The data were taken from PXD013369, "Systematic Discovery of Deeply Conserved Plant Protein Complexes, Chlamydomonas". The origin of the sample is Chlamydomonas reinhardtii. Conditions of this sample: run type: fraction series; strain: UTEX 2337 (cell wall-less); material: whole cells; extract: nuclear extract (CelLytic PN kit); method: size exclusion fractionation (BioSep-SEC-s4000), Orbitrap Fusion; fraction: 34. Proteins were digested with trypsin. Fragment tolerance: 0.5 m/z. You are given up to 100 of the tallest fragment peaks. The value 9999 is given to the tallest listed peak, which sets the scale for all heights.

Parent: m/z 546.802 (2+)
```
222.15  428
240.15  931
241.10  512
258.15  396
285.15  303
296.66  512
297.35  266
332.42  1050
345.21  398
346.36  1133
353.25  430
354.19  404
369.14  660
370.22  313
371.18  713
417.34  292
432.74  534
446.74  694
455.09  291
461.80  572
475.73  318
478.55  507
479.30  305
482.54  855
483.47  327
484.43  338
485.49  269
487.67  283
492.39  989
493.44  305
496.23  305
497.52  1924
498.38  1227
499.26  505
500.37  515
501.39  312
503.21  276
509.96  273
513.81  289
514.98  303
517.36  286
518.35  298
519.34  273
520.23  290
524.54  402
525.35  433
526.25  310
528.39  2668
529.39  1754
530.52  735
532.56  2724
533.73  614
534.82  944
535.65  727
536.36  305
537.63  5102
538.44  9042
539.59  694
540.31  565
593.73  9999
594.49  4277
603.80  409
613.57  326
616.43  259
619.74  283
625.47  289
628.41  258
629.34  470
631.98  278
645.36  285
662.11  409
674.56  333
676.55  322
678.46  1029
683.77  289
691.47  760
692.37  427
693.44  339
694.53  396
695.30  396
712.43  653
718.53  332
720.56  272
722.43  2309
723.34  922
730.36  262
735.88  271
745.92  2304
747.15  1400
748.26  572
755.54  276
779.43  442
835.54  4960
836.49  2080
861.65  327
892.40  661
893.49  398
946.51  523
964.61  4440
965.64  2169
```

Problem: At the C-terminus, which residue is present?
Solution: Arginine, written R.

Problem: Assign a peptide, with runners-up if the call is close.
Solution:
* KEIETFLGR	99%

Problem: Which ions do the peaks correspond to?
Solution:
240.15  b2-H2O
258.15  b2
345.21  y3
353.25  b3-H2O
492.39  y4
493.44  y4 isotope
500.37  b4
537.63  p-H2O^2+
722.43  y6
723.34  y6 isotope
835.54  y7
836.49  y7 isotope
964.61  y8
965.64  y8 isotope